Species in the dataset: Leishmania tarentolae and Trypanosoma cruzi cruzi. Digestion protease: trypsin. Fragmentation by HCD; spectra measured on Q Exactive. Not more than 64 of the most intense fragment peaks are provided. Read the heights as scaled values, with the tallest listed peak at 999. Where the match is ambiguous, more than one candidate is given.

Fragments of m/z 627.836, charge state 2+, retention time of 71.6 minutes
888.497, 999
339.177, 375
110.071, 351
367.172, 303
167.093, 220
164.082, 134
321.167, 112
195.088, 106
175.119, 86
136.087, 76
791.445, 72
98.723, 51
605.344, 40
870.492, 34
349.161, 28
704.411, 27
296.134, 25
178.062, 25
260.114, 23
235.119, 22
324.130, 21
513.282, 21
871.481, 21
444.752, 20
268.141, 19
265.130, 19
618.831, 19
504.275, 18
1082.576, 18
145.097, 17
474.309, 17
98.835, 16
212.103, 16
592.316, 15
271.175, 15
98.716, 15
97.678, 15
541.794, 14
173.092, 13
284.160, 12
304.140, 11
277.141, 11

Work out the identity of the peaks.
ion	m/z
y1	175.119
y5	605.344
y6	704.411
y7	791.445
y8	888.497
y8++	444.752
y9++	513.282
y10	1082.576
y10++	541.794
y11++	592.316
b2	173.092
b4	367.172
y2-NH3	271.175
y8-H2O	870.492
y9-H2O++	504.275
b3-H2O	212.103
b4-H2O	349.161
a2	145.097
a4	339.177
prec-H2O++	618.831
internal-GH-CO	167.093
internal-GH	195.088
internal-HP	235.119
internal-PSV	284.160
internal-TGH	296.134
Imm-H	110.071

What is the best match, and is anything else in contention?
ATGHPSVMSVLR, almost certain, 99%

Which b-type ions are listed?
b2 and b4.